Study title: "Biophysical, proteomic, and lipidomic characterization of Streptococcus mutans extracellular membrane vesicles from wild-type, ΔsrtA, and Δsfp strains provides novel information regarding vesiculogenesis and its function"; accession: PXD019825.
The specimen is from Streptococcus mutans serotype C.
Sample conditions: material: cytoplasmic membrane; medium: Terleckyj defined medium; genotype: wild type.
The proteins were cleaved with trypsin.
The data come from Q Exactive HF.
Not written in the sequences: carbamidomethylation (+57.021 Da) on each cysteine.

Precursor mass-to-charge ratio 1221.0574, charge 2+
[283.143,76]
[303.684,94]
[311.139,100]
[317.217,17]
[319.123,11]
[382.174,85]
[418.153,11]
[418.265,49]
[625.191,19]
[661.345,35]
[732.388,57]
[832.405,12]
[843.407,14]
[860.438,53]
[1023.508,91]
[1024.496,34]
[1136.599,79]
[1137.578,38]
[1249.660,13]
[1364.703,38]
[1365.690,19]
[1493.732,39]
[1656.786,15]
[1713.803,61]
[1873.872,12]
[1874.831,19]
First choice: FYAWCGYEDILYQANETAVK
Assignment confidence: near certain
Chemical formula: C113H157N25O34S; Monoisotopic mass: 2440.1045 Da; Error: -1.8 ppm; Protein match: Esterase family protein (IGS65_001445, A0AAX1K348); Order not fixed by the main ion series: F1-Y2, N15-E16, A18-K20
Peak assignments:
[283.143,76] (a2)
[303.684,94] (unassigned)
[311.139,100] (b2)
[317.217,17] (y3)
[319.123,11] (unassigned)
[382.174,85] (b3)
[418.153,11] (internal-AWC)
[418.265,49] (y4)
[625.191,19] (unassigned)
[661.345,35] (y6)
[732.388,57] (y7)
[832.405,12] (unassigned)
[843.407,14] (y8-NH3)
[860.438,53] (y8)
[1023.508,91] (y9)
[1024.496,34] (unassigned)
[1136.599,79] (y10)
[1137.578,38] (unassigned)
[1249.660,13] (y11)
[1364.703,38] (y12)
[1365.690,19] (unassigned)
[1493.732,39] (y13)
[1656.786,15] (y14)
[1713.803,61] (y15)
[1873.872,12] (y16)
[1874.831,19] (unassigned)